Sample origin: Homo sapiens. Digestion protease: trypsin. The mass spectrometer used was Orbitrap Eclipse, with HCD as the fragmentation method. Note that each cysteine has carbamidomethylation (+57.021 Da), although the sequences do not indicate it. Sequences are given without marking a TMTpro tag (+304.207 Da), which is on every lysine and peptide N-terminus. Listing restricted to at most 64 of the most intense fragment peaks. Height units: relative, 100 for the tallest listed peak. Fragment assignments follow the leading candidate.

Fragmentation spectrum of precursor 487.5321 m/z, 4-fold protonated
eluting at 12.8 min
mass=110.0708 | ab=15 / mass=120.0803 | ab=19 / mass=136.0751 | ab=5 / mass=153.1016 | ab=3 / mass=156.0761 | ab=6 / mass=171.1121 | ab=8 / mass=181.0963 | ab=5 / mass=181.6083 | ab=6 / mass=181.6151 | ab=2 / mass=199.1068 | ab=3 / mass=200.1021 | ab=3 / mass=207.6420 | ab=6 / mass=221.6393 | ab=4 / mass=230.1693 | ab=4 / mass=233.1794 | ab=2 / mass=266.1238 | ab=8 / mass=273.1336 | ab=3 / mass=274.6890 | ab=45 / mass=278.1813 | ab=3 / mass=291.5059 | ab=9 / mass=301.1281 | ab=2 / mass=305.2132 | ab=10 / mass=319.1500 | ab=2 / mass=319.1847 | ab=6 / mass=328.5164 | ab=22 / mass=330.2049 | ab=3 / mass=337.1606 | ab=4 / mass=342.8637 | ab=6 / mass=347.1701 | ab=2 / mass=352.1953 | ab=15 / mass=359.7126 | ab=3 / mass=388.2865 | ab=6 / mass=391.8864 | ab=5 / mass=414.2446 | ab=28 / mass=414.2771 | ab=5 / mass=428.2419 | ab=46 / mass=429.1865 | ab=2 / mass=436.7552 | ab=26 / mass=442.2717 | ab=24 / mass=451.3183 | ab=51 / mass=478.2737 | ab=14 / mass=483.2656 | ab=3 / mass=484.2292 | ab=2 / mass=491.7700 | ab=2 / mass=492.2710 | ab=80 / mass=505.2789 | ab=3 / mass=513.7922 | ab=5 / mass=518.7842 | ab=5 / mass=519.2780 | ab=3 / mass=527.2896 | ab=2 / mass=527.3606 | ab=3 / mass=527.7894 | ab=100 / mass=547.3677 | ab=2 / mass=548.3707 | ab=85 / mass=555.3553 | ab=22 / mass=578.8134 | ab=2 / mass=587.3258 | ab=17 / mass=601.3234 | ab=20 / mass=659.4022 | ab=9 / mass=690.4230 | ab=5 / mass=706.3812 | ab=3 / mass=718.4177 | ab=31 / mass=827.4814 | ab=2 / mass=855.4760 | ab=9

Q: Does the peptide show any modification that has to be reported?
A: No, nothing to report.

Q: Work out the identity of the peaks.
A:
  110.07 imm(H)
  120.08 imm(F)
  136.08 imm(Y)
  171.11 int PT-CO
  181.10 int PT-H2O
  199.11 int PT
  200.10 int QA
  221.64 b1 2+
  266.12 int HQ
  273.13 int YH-CO
  274.69 y2 2+
  278.18 b2 2+
  301.13 int YH
  305.21 cleaved tag
  328.52 b5 3+
  337.16 int HQA
  347.17 int QAF
  352.20 b6 3+
  359.71 b3 2+
  414.28 a1
  428.24 b4 2+
  429.19 int YHQ
  442.27 b1
  451.32 y1
  483.27 b5-H2O 2+
  484.23 int HQAF
  492.27 b5 2+
  518.78 b6-H2O 2+
  519.28 b6-NH3 2+
  527.36 a2
  527.79 b6 2+
  548.37 y2
  555.36 b2
  601.32 b7 2+
  690.42 a3
  718.42 b3
  827.48 a4
  855.48 b4

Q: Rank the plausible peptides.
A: HLYHQAFPTPK (high)

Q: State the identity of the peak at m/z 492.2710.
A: At m/z 492.2710: b5 2+, corresponding to the first 5 residues (HLYHQ), charge 2+.

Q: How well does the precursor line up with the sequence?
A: The deviation from the calculated m/z of 487.5329 is -1.6 ppm.

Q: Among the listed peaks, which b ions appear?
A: b1, b2, b3, b4, b5, b6 and b7.